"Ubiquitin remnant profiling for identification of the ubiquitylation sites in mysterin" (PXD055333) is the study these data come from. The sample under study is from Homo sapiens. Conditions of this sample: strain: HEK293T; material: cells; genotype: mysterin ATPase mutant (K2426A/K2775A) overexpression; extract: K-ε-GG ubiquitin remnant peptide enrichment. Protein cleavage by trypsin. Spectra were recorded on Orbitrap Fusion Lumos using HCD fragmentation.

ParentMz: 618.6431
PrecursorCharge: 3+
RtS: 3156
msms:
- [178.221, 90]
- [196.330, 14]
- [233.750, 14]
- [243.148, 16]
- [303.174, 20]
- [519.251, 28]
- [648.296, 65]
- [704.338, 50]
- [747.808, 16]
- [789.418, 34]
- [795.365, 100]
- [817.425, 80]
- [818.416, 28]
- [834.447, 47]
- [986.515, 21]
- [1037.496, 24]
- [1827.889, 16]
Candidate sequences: {"AFREEAIK[GG]FSEEQR": "90%"}
Elemental formula: C80H124N24O27
Intensity explained: 60%
Protein: X-ray repair cross-complementing protein 5 (XRCC5, P13010)
Organism: Homo sapiens
Observed mass: 1852.907 Da
Stretches of unproven order: A1-F2, R3-A6, S10-E12, Q13-R14
Peak annotations:
795.365 → y6
817.425 → b7
648.296 → y5
704.338 → b6
818.416 → y12 2+
519.251 → y7 2+
1037.496 → y7
303.174 → y2